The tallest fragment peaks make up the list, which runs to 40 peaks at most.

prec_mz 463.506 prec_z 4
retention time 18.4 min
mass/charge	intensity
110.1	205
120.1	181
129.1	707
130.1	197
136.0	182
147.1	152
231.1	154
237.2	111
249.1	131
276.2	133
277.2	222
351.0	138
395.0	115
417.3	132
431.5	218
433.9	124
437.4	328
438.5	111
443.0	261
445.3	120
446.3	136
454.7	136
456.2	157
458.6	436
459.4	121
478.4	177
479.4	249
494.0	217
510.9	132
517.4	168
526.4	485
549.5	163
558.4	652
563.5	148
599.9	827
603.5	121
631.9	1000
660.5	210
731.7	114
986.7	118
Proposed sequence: QKPHINIGTIGHVDHGK, very strong
Protein match: Elongation factor Tu, apicoplast (tufA, Q9TMM9)
Location: 9-25
Protein's organism: Toxoplasma gondii
Measured neutral mass: 1849.995 Da
What each peak is: 129.1 y1-H2O or b2(2+), 558.4 y11-H2O(2+), 110.1 Imm-H, 456.2 y4, 147.1 y1, 510.9 y10(2+)

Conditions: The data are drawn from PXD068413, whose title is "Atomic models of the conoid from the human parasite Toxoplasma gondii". The sample under study is from Toxoplasma gondii. Peptides were produced with trypsin as the protease. The instrument used was Orbitrap Eclipse. Fragments were measured at unit resolution, so match them within 0.5 m/z.